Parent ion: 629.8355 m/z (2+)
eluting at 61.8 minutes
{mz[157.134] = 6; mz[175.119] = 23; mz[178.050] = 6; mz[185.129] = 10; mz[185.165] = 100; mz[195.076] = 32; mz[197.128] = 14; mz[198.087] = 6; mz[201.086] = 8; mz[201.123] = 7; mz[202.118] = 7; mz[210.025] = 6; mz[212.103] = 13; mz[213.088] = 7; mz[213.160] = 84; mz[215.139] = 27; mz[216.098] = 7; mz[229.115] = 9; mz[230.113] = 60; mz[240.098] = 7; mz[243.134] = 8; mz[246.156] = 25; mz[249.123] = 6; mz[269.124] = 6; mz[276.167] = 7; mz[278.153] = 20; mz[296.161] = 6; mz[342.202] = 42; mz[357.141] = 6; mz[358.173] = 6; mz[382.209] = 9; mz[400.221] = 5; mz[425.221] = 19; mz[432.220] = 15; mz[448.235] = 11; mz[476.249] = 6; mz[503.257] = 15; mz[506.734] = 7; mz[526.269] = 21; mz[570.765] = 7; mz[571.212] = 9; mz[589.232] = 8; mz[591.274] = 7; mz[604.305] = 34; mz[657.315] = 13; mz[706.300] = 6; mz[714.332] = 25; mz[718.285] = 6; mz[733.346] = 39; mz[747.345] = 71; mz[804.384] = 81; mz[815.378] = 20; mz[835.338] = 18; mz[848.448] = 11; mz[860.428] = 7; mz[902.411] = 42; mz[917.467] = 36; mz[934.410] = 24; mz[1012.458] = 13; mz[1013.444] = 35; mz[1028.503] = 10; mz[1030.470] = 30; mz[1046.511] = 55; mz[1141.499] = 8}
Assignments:
m/z 175.119: y1
m/z 246.156: y2
m/z 432.220: y4
m/z 503.257: y5
m/z 604.305: y6
m/z 733.346: y7
m/z 804.384: y8
m/z 917.467: y9
m/z 1046.511: y10
m/z 213.160: b2
m/z 342.202: b3
m/z 358.173: y3-NH3
m/z 1028.503: y10-H2O
m/z 185.165: a2
m/z 157.134: int IA-CO
m/z 185.129: int IA
m/z 201.086: int AE
m/z 212.103: int TAG-H2O
m/z 215.139: int EI-CO
m/z 230.113: int TAG
m/z 243.134: int EI
ID: LVEIAETAGEAR [very strong]
Modifications: none | Theoretical neutral mass: 1257.6565 Da | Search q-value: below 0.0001 | Source protein: Enoyl-CoA hydratase/isomerase family protein (SPO3439, Q5LMX3) | Species: Ruegeria pomeroyi | Neutral mass: 1257.656 Da | Order not fixed by the main ion series: L1-V2, G9-E10
Probable co-eluting peptide: VLIVEDDAETR, charge 2, m/z 630.33; its peaks: y2 276.167, y4 476.249, y5 591.274, y6 706.300, y7 835.338, y8 934.410

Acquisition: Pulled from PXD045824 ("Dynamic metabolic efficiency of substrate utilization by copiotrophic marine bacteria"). Species in the dataset: Alteromonas macleodii and Ruegeria pomeroyi DSS-3. Recorded for this sample: strain: DSS-3; material: cells; medium: glucose + acetate. Digestion protease: trypsin. Acquisition instrument: Orbitrap Fusion.